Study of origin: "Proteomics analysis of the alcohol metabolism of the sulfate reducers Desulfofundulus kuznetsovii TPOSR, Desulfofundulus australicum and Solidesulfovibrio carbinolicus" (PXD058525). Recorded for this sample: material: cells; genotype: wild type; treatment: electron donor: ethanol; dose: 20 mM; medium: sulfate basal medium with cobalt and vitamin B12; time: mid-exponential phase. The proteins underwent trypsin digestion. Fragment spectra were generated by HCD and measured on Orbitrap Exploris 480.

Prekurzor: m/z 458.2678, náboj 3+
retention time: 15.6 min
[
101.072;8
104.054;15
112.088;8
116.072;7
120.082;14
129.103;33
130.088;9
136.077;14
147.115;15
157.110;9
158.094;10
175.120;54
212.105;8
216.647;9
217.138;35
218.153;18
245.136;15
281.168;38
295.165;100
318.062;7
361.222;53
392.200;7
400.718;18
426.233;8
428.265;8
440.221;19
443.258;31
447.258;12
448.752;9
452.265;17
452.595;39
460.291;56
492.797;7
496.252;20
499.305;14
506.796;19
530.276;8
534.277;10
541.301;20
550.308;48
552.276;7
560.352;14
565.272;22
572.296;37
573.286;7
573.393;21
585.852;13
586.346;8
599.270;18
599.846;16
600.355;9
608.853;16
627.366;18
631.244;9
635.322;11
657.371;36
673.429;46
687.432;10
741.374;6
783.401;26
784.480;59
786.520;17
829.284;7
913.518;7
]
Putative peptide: RRFEPNLVSVR - 0.99
Molecular formula: C60H101N21O16; Calculated mass: 1371.7735 Da; Precursor error: +5.9 ppm; Source protein: Large ribosomal subunit protein bL28 (rpmB, A0A4V0YQG4); Location: 27-37; Precursor neutral mass: 1371.782 Da
Fragment assignments:
[
101.072;8 "unknown"
104.054;15 "unknown"
112.088;8 "imm(R-NH3)"
116.072;7 "unknown"
120.082;14 "imm(F)"
129.103;33 "unknown"
130.088;9 "unknown"
136.077;14 "unknown"
147.115;15 "unknown"
157.110;9 "b2 2+"
158.094;10 "y1-NH3"
175.120;54 "y1"
212.105;8 "PN internal"
216.647;9 "unknown"
217.138;35 "unknown"
218.153;18 "unknown"
245.136;15 "unknown"
281.168;38 "unknown"
295.165;100 "b4 2+"
318.062;7 "unknown"
361.222;53 "y3"
392.200;7 "b6-NH3 2+"
400.718;18 "b6 2+"
426.233;8 "unknown"
428.265;8 "unknown"
440.221;19 "unknown"
443.258;31 "b3-NH3"
447.258;12 "unknown"
448.752;9 "y8-NH3 2+"
452.265;17 "prec-H2O 3+"
452.595;39 "prec-NH3 3+"
460.291;56 "y4"
492.797;7 "unknown"
496.252;20 "unknown"
499.305;14 "unknown"
506.796;19 "b8 2+"
530.276;8 "RFEP internal"
534.277;10 "unknown"
541.301;20 "b9-H2O 2+"
550.308;48 "b9 2+"
552.276;7 "unknown"
560.352;14 "unknown"
565.272;22 "unknown"
572.296;37 "b4-NH3"
573.286;7 "unknown"
573.393;21 "unknown"
585.852;13 "unknown"
586.346;8 "unknown"
599.270;18 "unknown"
599.846;16 "b10 2+"
600.355;9 "unknown"
608.853;16 "y10 2+"
627.366;18 "unknown"
631.244;9 "unknown"
635.322;11 "unknown"
657.371;36 "unknown"
673.429;46 "unknown"
687.432;10 "y6"
741.374;6 "unknown"
783.401;26 "b6-NH3"
784.480;59 "y7"
786.520;17 "unknown"
829.284;7 "unknown"
913.518;7 "b7"
]